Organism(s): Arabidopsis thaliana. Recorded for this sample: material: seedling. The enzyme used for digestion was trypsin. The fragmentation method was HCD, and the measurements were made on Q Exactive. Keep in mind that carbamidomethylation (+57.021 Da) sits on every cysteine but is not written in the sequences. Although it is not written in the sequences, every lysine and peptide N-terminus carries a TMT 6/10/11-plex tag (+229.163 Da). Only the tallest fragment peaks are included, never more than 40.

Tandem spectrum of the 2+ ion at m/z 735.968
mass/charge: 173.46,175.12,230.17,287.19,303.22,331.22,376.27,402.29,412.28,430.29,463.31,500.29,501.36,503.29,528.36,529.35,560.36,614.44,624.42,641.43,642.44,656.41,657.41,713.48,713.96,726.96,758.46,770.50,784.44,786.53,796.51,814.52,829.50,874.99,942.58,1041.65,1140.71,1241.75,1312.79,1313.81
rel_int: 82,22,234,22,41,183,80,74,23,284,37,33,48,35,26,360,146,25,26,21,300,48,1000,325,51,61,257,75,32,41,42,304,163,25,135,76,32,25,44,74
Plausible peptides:
1) TVVLATPPSK: very high
Modified residues: only the fixed ones
Intensity explained: 87%
Stretches of unproven order: none
Marked peaks: tag ion (230.17) | a1 (303.22) | b1 (331.22) | y1 (376.27) | a2 (402.29) | b2-H2O (412.28) | b2 (430.29) | y2 (463.31) | a3 (501.36) | b3 (529.35) | y3 (560.36) | a4 (614.44) | b4 (642.44) | y4 (657.41) | b5 (713.48) | precursor-H2O²⁺ (726.96) | y5 (758.46) | a6 (786.53) | b6-H2O (796.51) | b6 (814.52) | y6 (829.50) | y7 (942.58) | y8 (1041.65) | y9 (1140.71)